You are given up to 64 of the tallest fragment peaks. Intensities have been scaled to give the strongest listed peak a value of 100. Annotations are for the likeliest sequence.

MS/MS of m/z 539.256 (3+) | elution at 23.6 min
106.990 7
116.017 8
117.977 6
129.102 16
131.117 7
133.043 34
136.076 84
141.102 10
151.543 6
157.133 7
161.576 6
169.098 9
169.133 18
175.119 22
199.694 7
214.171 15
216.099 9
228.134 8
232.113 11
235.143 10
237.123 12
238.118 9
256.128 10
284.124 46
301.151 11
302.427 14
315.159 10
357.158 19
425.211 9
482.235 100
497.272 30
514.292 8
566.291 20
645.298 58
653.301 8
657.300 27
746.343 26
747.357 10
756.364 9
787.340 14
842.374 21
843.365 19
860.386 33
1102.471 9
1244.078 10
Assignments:
m/z 175.119: y1 +R
m/z 425.211: y3 +SY
m/z 482.235: y4 +G
m/z 645.298: y5 +Y
m/z 746.343: y6 +T
m/z 860.386: y7 +N
m/z 301.151: b2 +DK(+57.02)
m/z 497.272: b4 +PV
m/z 657.300: b5 +C(+57.02)
m/z 756.364: b6 +V
m/z 842.374: y7-H2O
m/z 843.365: y7-NH3
m/z 1102.471: y9-NH3
m/z 284.124: b2-NH3
m/z 216.099: internal NT
m/z 357.158: internal PVC(+57.02)
m/z 133.043: imm C(cam)
m/z 136.076: imm Y
Best candidate: DK(+57.02)PVC(+57.02)VNTYGSYR
Match confidence: weak, 45%
Not ruled out: (+57.02)-DKPVC(+57.02)VNTYGSYR (very weak, 25%)
Same sequence; the site is what is uncertain.
Neutral mass: 1614.746 Da

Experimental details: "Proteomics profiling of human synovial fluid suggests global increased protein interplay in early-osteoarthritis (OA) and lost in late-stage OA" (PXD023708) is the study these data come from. organism=Homo sapiens. Sample details: material: synovial fluid; clinical group: knee osteoarthritis. Enzyme: trypsin. Which instrument and fragmentation? Q Exactive HF-X and HCD.